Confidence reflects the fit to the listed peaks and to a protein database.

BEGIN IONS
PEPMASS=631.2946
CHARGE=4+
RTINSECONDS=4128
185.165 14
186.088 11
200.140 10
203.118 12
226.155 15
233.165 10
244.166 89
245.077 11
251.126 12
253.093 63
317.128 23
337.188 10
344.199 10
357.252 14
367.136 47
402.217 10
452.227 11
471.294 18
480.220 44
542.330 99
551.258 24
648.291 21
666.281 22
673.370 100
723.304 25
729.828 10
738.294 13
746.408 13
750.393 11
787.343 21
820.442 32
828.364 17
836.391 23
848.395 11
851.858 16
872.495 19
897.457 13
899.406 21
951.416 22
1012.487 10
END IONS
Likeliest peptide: DHNIADGLDKTDYDEFMANLPK
Posterior probability: 0.99
Other possibilities: nothing close
Molecular formula: C109H164N28O39S
Monoisotopic mass: 2521.1431 Da
Mass error: +2.4 ppm
Bonds covered: 17 of 21
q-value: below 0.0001
Measured neutral mass: 2521.149 Da
Fragment annotation:
* 673.37 = y6+
* 542.33 = y5+
* 244.17 = y2+
* 253.09 = b2+
* 367.14 = b3+
* 480.22 = b4+
* 820.44 = y7+
* 723.30 = b7+
* 551.26 = b5+
* 317.13 = internal-MAN
* 836.39 = b8+
* 666.28 = b6+
* 951.42 = b9+
* 648.29 = b12++
* 787.34 = b14++
* 471.29 = y4+
* 851.86 = b15++
* 226.16 = y2-H2O+
* 357.25 = y3+
* 452.23 = a4+
* 245.08 = internal-DE
* 186.09 = internal-AN
* 337.19 = y6++
* 729.83 = b13++

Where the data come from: Derived from Maribacter sp. MAR_2009_72. Proteins were cut into peptides with trypsin. Fragmentation was carried out by HCD, with Q Exactive HF as the instrument.